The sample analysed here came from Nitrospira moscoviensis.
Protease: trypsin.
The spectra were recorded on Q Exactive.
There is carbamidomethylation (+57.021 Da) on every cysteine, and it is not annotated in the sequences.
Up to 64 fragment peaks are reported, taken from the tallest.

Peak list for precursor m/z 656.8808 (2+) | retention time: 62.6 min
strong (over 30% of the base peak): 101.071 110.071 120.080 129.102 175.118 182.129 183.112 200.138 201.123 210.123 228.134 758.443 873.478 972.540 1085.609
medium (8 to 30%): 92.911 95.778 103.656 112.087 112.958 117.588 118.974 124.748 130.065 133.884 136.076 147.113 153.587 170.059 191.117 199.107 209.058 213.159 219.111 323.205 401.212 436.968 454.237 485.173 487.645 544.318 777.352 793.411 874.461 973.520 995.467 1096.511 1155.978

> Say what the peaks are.
y1 (175.118); y4 (544.318); y6 (758.443); y7 (873.478); y8 (972.540); b2 (228.134); b2-H2O (210.123); b3-H2O (323.205); a1 (101.071); a2 (200.138); imm. R-NH3 (112.087)

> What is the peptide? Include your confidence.
QVIVDTILQQR (confidence 0.99)

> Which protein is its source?
Phosphodiesterase/alkaline phosphatase D (NITMOv2_0926, A0A0K2G8U6), residues 386 to 396.

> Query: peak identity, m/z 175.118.
m/z 175.118 represents y1, namely the last residue (R), charge 1+.

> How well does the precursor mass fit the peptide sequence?
The computed m/z is 656.8828; the error is therefore -3.0 ppm.

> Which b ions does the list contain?
b2.